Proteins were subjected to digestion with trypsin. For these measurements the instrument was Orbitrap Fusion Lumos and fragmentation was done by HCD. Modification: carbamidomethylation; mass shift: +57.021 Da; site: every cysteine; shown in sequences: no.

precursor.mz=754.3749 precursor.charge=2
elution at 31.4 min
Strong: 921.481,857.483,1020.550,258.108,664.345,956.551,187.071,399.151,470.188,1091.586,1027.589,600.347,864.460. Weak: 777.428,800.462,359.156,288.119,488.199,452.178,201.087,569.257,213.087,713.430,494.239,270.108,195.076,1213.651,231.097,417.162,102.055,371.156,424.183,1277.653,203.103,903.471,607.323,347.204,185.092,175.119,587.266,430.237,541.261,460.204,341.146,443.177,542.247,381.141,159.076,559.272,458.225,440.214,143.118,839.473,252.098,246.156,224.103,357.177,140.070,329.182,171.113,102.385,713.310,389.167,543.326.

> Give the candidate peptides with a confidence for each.
ETGEAVGSIGIM[Oxidation]TAR (confidence 0.99)

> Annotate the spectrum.
102.055,a1
143.118,AV-CO internal
159.076,TG internal
171.113,AV internal
175.119,y1
187.071,GE internal
201.087,EA internal
203.103,a2
213.087,b2-H2O
231.097,b2
246.156,y2
258.108,GEA internal
270.108,b3-H2O
288.119,b3
347.204,y3
357.177,GEAV internal
359.156,TGEA internal
389.167,a4
399.151,b4-H2O
417.162,b4
460.204,a5
470.188,b5-H2O
488.199,b5
494.239,y4
543.326,y5-CH4SO
559.272,a6
569.257,b6-H2O
587.266,b6
600.347,y6-CH4SO
607.323,y5
664.345,y6
713.310,b8-H2O
713.430,y7-CH4SO
777.428,y7
800.462,y8-CH4SO
857.483,y9-CH4SO
864.460,y8
903.471,y9-H2O
921.481,y9
956.551,y10-CH4SO
1020.550,y10
1027.589,y11-CH4SO
1091.586,y11
1213.651,y13-CH4SO
1277.653,y13

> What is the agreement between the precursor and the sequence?
Calc. m/z 754.3747, error +0.3 ppm.

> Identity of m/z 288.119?
The ion at m/z 288.119 is b3, corresponding to the first 3 residues (ETG), charge 1+.

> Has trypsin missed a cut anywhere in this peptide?
It has none.